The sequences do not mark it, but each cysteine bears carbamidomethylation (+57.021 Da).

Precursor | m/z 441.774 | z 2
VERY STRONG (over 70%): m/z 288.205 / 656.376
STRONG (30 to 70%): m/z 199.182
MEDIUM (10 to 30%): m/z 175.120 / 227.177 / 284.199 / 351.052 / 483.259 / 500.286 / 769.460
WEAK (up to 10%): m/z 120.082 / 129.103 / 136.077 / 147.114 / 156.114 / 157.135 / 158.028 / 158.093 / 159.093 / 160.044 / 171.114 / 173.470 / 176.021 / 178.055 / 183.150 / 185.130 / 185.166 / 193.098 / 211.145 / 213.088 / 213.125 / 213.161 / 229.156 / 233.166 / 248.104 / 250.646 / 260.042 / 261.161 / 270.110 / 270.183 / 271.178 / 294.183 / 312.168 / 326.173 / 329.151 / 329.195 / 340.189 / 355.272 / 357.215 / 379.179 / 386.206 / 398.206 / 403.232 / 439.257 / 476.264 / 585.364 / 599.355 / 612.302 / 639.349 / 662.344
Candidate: LIGVPDIR
Conf.: 99%
PTMs: none; Formula: C40H71N11O11; Calculated monoisotopic mass: 881.5335 Da; Matched intensity: 76%; Bond coverage: 7 of 7; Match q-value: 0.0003; Measured neutral mass: 881.533 Da; Residues whose order the peaks leave open: none
Peaks accounted for: 158.09 [y1-NH3], 171.11 [internal-IG], 175.12 [y1], 199.18 [a2], 213.09 [internal-PD], 227.18 [b2], 250.65 [y4 2+], 270.18 [internal-IGV], 271.18 [y2-NH3], 284.20 [b3], 288.21 [y2], 326.17 [internal-PDI], 386.21 [y3-NH3], 403.23 [y3], 483.26 [y4-NH3], 500.29 [y4], 599.36 [y5], 639.35 [y6-NH3], 656.38 [y6], 769.46 [y7]

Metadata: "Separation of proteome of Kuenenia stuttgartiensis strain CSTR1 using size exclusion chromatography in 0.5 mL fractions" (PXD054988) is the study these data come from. The sample analysed here came from Candidatus Kuenenia stuttgartensis. Recorded for this sample: run type: fraction series; strain: CSTR1; material: cell extract; extract: size exclusion fraction F3 (0.5 mL); fraction: F3. Digestion of the proteins employed trypsin. Mass spectrometer: Orbitrap Fusion. Fragmentation method: HCD.